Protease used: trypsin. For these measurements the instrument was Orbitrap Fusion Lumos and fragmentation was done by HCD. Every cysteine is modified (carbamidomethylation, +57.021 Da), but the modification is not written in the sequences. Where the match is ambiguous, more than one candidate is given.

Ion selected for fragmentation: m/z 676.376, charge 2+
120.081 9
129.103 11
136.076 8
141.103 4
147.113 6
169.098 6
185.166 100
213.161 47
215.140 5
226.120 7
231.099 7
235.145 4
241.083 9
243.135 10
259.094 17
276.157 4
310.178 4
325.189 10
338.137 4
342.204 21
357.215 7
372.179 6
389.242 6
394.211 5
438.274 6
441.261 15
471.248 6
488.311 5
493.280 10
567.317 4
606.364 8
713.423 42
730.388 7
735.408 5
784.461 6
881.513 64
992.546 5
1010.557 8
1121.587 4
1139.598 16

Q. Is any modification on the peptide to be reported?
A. No, nothing to report.

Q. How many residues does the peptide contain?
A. 12 amino acid residues.

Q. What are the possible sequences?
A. VIEEPAPQVIEK
Conf.: 99%

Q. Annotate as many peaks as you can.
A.
129.103 → y(1)-H2O
141.103 → int. PA-CO
147.113 → y(1)
169.098 → int. PA
185.166 → a(2)
213.161 → b(2)
215.140 → int. IE-CO
226.120 → int. PQ
231.099 → int. EE-CO
241.083 → int. EE-H2O
243.135 → int. IE
259.094 → int. EE
276.157 → y(2)
325.189 → int. PQV
342.204 → b(3)
357.215 → y(6)^2+
372.179 → int. IEE
389.242 → y(3)
394.211 → int. PAPQ
438.274 → int. PQVI
441.261 → y(8)^2+
471.248 → b(4)
488.311 → y(4)
493.280 → int. PAPQV
567.317 → int. PQVIE
606.364 → int. PAPQVI
713.423 → y(6)
784.461 → y(7)
881.513 → y(8)
992.546 → y(9)-H2O
1010.557 → y(9)
1121.587 → y(10)-H2O
1139.598 → y(10)